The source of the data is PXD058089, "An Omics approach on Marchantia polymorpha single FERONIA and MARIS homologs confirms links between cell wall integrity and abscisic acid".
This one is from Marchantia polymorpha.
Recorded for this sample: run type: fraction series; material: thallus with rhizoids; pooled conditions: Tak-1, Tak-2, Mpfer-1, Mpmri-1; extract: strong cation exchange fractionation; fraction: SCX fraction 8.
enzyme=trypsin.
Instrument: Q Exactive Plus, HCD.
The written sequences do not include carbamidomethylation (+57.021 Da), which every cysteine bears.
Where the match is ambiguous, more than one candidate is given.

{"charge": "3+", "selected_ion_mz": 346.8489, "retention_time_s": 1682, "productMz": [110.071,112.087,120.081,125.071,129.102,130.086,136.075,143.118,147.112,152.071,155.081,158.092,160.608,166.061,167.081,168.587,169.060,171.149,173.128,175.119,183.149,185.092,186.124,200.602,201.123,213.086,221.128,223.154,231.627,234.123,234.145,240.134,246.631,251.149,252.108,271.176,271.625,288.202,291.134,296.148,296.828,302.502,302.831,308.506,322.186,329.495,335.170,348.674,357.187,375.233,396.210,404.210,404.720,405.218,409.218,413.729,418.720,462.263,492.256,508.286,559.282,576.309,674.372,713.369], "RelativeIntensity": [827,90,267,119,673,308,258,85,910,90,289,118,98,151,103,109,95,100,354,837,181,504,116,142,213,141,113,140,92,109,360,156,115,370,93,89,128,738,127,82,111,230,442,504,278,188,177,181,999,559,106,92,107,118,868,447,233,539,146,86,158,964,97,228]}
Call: DPLHNSSLR (prob. 0.99)
Molecular formula: C43H71N15O15 | Error: -0.5 ppm | Bonds covered: 8 of 8 | Observed mass: 1037.525 Da | Residues whose order the peaks leave open: none
Assigned peaks: 357.187 y6++ | 576.309 y5+ | 175.119 y1+ | 110.071 immonium H | 288.202 y2+ | 375.233 y3+ | 462.263 y4+ | 185.092 a2+ | 308.506 y8+++ | 413.729 y7++ | 251.149 internal LH | 173.128 internal SL-CO | 713.369 y6+ | 201.123 internal SL | 348.674 y6-NH3++ | 559.282 y5-NH3+ | 213.086 b2+ | 223.154 internal LH-CO | 405.218 y7-NH3++ | 158.092 y1-NH3+ | 404.720 y7-H2O++ | 252.108 internal HN | 112.087 immonium R-NH3 | 271.176 y2-NH3+